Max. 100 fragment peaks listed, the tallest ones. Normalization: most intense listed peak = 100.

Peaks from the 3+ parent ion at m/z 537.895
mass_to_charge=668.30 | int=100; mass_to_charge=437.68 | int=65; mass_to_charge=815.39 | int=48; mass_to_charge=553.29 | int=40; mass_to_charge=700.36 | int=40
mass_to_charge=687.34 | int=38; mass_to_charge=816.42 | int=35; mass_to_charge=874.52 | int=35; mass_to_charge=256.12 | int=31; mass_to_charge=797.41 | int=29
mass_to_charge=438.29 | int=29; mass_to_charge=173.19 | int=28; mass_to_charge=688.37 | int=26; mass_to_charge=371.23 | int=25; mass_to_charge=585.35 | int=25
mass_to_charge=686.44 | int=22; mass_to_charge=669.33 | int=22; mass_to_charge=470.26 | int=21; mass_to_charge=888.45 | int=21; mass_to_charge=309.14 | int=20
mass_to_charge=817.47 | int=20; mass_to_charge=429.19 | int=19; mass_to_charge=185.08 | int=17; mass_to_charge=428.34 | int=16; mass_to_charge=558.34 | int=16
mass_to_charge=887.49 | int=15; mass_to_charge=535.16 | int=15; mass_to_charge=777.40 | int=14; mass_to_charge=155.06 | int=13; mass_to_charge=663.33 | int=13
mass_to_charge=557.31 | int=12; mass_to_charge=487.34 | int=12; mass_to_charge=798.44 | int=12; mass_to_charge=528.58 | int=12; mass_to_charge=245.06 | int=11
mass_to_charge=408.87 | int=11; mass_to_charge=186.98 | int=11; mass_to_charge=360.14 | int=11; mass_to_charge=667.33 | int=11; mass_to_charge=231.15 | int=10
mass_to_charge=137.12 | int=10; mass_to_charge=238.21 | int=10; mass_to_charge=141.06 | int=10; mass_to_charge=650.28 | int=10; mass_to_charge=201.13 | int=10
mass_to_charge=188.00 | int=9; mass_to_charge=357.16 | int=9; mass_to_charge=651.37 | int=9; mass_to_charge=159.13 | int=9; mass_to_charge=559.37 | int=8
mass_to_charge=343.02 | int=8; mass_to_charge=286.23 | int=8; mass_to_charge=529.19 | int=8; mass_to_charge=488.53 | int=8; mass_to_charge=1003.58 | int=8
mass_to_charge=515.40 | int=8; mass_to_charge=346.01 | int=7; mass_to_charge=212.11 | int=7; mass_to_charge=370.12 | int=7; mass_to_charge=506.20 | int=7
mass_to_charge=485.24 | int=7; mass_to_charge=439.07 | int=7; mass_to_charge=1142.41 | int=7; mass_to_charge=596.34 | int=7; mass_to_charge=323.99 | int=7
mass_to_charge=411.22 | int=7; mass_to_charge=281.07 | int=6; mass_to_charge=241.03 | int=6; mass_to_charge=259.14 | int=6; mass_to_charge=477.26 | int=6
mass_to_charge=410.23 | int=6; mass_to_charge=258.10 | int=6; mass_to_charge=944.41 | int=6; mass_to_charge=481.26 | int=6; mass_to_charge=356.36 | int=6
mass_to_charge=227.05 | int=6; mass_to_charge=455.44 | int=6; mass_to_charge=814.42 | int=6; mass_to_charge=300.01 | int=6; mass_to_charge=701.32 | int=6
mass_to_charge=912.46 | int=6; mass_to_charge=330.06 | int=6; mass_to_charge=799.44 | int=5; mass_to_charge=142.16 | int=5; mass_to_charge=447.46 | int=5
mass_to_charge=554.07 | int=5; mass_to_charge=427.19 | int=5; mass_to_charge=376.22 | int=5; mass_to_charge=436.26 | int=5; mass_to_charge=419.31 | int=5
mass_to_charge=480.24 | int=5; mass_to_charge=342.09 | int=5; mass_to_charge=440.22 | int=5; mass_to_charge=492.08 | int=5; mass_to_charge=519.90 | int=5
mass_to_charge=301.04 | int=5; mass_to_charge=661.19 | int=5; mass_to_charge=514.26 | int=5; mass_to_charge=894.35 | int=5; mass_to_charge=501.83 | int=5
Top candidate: R(+10)AAEDDEDDDVDTK(+8) (very strong)
Mods: a heavy SILAC label on R1 and a heavy SILAC label on K14 | Formula: C49[13C]12H96N12[15N]6O32 | Monoisotopic mass: 1610.6663 Da | Backbone bonds with an ion: 12 of 13 | Protein match: Prothymosin alpha (PTMA, P06454) | Location: 90-103 | Protein's organism: Homo sapiens | Order not shown by the fragments: R1-A2
Peak assignments: 668.30 = b6, 815.39 = y7, 553.29 = b5, 700.36 = y6, 256.12 = y2, 797.41 = b7 or y7-H2O, 438.29 = b4, 371.23 = y3, 585.35 = y5, 669.33 = b6 isotope, 470.26 = y4, 309.14 = b3, 155.06 = y1, 137.12 = y1-H2O, 238.21 = b2, 650.28 = b6-H2O, 1142.41 = b10, 410.23 = a4, 944.41 = y8, 701.32 = y6 isotope, 912.46 = b8, 514.26 = b9++, 894.35 = b8-H2O

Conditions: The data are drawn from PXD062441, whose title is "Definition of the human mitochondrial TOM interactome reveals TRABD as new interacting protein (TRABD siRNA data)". Taxonomy: Homo sapiens. The sample: strain: HEK293 Flp-In T-REx; material: whole cell lysate; medium: SILAC DMEM high glucose with 10% dialyzed FBS; time: 72 h after siRNA transfection; silac mix: TRABD siRNA versus non-targeting siRNA. Digest: trypsin. The instrument was Orbitrap Ascend, and the fragmentation method was HCD. Fragment tolerance: 0.5 m/z.